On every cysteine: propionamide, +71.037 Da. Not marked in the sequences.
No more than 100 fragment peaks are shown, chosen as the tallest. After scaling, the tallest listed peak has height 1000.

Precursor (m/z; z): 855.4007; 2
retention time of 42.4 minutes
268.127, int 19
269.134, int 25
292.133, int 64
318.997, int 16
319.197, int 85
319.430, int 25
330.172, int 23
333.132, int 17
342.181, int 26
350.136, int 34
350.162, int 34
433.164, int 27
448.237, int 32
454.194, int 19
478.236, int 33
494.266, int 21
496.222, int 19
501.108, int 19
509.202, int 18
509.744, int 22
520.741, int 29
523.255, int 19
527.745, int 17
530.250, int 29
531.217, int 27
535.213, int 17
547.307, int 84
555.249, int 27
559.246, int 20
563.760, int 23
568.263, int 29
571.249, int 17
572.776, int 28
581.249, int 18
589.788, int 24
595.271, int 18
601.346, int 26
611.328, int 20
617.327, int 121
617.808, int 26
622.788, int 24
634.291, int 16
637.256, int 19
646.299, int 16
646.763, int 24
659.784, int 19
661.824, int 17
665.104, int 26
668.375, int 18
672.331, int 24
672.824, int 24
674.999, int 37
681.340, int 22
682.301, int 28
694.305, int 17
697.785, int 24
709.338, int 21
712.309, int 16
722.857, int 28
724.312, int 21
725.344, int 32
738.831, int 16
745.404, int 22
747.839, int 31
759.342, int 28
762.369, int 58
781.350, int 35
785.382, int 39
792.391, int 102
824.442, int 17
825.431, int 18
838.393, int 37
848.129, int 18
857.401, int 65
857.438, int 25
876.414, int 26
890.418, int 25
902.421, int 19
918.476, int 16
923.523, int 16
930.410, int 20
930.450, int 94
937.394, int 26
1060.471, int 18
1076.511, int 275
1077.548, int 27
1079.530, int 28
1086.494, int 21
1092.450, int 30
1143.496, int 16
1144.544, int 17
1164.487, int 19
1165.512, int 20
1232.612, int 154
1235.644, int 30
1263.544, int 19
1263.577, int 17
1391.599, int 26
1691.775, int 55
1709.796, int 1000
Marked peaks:
y3	319.197
b3	350.136
y4	448.237
y9-NH3^2	530.250
b5	535.213
y5	547.307
y12-NH3^2	672.331
y13^2	762.369
b7	781.350
y7	792.391
y9	1076.511
b9	1092.450
y11	1232.612
b12	1391.599
p	1709.796
Matches:
#1 GEYQGVFHCAVETAK: 99%
Chemical formula: C75H112N20O24S
Monoisotopic mass: 1708.7879 Da
Mass error: -0.6 ppm
Matched intensity: 47%
Backbone bonds with an ion: 11 of 14
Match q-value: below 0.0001
Organism: Homo sapiens
Residues the ladder does not order: G1-E2, T13-K15

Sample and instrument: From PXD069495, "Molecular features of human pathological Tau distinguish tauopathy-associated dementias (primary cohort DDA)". The biological material was derived from Homo sapiens. The sample: material: cerebral cortex; clinical group: Alzheimer disease; extract: sarkosyl-insoluble fraction. The enzyme used for digestion was trypsin. Instrument of acquisition: timsTOF Pro.